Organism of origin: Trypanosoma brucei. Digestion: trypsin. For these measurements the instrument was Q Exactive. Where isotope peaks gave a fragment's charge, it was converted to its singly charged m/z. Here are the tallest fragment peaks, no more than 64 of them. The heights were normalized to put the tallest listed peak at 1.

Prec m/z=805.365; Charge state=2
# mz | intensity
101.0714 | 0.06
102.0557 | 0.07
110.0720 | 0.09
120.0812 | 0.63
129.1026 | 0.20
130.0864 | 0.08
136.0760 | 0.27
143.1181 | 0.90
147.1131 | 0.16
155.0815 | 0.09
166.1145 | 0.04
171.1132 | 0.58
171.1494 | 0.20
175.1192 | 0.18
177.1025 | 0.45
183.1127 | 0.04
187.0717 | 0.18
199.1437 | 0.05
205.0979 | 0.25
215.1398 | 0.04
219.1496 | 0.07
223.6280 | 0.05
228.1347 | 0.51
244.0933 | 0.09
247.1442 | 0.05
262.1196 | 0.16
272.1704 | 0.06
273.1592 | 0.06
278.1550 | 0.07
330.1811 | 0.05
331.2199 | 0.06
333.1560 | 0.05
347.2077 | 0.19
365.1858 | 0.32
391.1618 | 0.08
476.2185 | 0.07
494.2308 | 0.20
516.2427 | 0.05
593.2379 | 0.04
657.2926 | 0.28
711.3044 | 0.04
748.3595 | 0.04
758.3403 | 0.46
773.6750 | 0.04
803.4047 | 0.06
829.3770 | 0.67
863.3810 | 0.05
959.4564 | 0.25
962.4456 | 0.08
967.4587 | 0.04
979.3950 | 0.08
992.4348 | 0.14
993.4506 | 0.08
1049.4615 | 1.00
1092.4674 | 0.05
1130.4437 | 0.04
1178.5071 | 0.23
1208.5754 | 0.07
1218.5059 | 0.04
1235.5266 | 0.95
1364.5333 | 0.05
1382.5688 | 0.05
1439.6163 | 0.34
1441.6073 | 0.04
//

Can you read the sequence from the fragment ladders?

For the precursor at m/z 805.365 in charge state 2+, the neutral mass is 1608.715 Da.

y ladder from the C-terminus, baseline water + proton = 19.018:
y1 147.1131: +128.0953 = K
y2 278.1550: +131.0419 = M
y3 365.1858: +87.0308 = S
y4 494.2308: +129.0450 = E
y5 657.2926: +163.0618 = Y
y6 758.3403: +101.0477 = T
y7 829.3770: +71.0367 = A
y8 992.4348: +163.0578 = Y
y9 1049.4615: +57.0267 = G
y10 1178.5071: +129.0456 = E
y11 1235.5266: +57.0195 = G
y13 1439.6163: +204.0897 = a gap that may be F + G (this step gives no order)
Difference between MH+ and the last y ion: 170.11 = a gap that may be A + V, or G + L/I (this step gives no order)

b ions read from the N-terminal end; the starting point is a proton (1.007):
b2 171.1132: +170.1059 = a gap that may be A + V, or G + L/I (this step gives no order)
b3 228.1347: +57.0215 = G

b 228.1347 plus y 1235.5266 differs from the neutral mass plus two protons by 147.07 = F

Together the steps give (170.1059 Da)GFGEGYATYESMK, with each open stretch written as its mass.

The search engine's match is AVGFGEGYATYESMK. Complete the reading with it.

The gap of 170.1059 is AV, calculated 170.106.
Whole peptide: calculated 1608.713 Da, measured 1608.715.

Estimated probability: 0.99
Annotated peaks: y1 (147.1131), y2 (278.1550), y3 (365.1858), y4 (494.2308), y5 (657.2926), y6 (758.3403), y7 (829.3770), y8 (992.4348), y9 (1049.4615), y10 (1178.5071), y11 (1235.5266), y13 (1439.6163), b2 (171.1132), b3 (228.1347), y1-H2O (129.1026), y1-NH3 (130.0864), y4-H2O (476.2185), y11-NH3 (1218.5059), y13-H2O^2 (711.3044), a2 (143.1181), int. GF-CO (177.1025), int. GE (187.0717), int. GF (205.0979), int. GEG (244.0933), int. GFG (262.1196), int. GFGE (391.1618), immonium E (102.0557), immonium F (120.0812), immonium Y (136.0760)